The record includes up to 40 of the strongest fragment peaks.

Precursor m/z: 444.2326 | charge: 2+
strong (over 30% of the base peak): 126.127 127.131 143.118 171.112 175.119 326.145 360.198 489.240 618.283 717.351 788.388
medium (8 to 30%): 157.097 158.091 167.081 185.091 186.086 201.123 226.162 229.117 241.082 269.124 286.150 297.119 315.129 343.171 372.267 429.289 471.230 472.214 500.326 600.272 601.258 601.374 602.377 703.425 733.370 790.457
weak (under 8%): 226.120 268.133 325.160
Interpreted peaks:
y1+	175.119
y3+	360.198
y4+	489.240
y5+	618.283
y6+	717.351
y7+	788.388
b2+	171.112
y1-NH3+	158.091
y2-NH3+	286.150
y3-NH3+	343.171
y4-H2O+	471.230
y4-NH3+	472.214
y5-H2O+	600.272
y5-NH3+	601.258
a2+	143.118
int. GQ	186.086
int. VE-CO	201.123
int. VE	229.117
int. EGQ-H2O	297.119
int. EGQ	315.129
Candidate sequences: {"VAVEEGQR": "very high"}
PTMs: none
Formula: C36H62N12O14
Theoretical neutral mass: 886.4508 Da
Mass error: -0.2 ppm
Bonds covered: 6 of 7
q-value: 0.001
Measured neutral mass: 886.451 Da

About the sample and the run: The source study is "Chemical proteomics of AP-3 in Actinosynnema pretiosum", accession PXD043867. Organism of origin: Actinosynnema pretiosum. Recorded for this sample: strain: ATCC 31280; material: mycelium cell lysate; genotype: wild type; extract: photoaffinity probe pull-down, streptavidin enrichment; tmt mix: dead-YNE control probe (126) and QG-YNE AP-3 probe (127). Digestion of the proteins employed trypsin. These are HCD spectra acquired on Orbitrap Fusion Lumos.